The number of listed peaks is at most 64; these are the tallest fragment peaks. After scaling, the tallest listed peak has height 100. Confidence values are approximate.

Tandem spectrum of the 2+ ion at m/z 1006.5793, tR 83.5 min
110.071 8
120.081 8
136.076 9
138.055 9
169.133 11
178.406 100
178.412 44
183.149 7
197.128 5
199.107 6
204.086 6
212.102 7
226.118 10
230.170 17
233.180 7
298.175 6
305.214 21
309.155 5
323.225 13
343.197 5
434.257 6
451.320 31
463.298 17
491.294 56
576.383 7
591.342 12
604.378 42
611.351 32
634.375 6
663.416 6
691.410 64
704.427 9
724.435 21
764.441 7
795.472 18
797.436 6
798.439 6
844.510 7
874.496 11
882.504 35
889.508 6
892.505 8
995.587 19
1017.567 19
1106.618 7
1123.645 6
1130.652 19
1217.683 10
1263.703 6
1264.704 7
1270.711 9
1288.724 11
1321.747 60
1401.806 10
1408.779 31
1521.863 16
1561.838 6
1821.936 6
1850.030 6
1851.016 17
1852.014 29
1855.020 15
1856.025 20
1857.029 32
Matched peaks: 451.320 y1, 611.351 y2, 724.435 y3, 795.472 y4, 882.504 y5, 995.587 y6, 1123.645 y7, 1321.747 y9, 1408.779 y10, 1521.863 y11, 491.294 b1, 604.378 b2, 691.410 b3, 889.508 b5, 1017.567 b6, 1130.652 b7, 1217.683 b8, 1288.724 b9, 1401.806 b10, 1561.838 b11, 1106.618 y7-NH3, 1270.711 b9-H2O, 463.298 a1, 576.383 a2, 663.416 a3, 199.107 internal PT, 298.175 internal LSP, 343.197 internal TQL, 305.214 cleaved tag
Candidate sequences:
1) [+304.2071]-WLSPTQLSALC[+57.0215]K[+304.2071]	very high
PTMs: a TMTpro tag on the N-terminus, carbamidomethylation on C11 and a TMTpro tag on K12
Molecular formula: C79[13C]14H152N18[15N]4O24S
Matched intensity: 55%
Backbone bonds with an ion: 10 of 11
Source protein: E3 ubiquitin-protein ligase RNF14 (RNF14, Q9UBS8)
Precursor neutral mass: 2011.144 Da
Residues the ladder does not order: P4-T5

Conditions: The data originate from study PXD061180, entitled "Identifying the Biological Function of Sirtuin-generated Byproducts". The sample material stems from Homo sapiens. Conditions of this sample: strain: HCT116; material: cell lysate; extract: soluble fraction after 48-58 °C heat gradient; multiplexed treatments: water control, O-acetyl-ADP-ribose, ADP-ribose, nicotinamide, NAD, AMP (1 mM each). Proteins were cut into peptides with trypsin. Measured on Orbitrap Fusion Lumos (HCD).